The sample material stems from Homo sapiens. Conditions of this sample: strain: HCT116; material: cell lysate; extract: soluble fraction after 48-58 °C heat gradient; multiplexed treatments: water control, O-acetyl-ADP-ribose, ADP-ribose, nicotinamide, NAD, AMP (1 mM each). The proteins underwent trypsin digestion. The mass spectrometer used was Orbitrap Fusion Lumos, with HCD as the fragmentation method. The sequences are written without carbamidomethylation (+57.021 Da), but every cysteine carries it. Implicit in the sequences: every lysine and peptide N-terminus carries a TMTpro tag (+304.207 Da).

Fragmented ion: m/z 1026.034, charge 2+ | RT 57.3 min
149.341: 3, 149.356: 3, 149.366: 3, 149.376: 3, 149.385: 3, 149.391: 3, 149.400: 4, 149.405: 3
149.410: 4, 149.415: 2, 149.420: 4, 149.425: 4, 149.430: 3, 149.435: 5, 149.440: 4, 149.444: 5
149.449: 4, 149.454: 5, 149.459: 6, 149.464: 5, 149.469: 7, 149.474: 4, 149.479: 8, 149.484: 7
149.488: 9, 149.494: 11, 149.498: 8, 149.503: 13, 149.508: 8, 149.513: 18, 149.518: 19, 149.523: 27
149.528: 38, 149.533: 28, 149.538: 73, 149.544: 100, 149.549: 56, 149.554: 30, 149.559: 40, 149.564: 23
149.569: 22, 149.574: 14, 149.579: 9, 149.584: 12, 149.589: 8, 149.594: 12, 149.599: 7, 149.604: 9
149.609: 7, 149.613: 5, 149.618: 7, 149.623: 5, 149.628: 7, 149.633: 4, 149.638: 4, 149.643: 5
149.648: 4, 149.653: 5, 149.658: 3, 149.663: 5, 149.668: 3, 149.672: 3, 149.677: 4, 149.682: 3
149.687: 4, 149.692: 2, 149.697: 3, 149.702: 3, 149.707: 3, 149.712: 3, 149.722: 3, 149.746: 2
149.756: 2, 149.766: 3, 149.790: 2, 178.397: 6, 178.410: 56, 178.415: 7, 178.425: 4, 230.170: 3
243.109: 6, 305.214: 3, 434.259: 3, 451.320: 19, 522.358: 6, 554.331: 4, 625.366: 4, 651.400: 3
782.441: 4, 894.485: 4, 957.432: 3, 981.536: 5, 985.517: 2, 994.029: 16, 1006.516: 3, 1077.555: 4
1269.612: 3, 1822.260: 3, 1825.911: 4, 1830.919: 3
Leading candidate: EM(+15.99)DNFLAQMEAK (0.40)
Fragment annotation: 451.320 y1; 994.029 prec-64^2; 522.358 y2; 981.536 y6; 782.441 y4; 1077.555 b7-64; 1006.516 b6-64; 305.214 tag ion; 434.259 b1; 957.432 b5; 651.400 y3; 1269.612 b8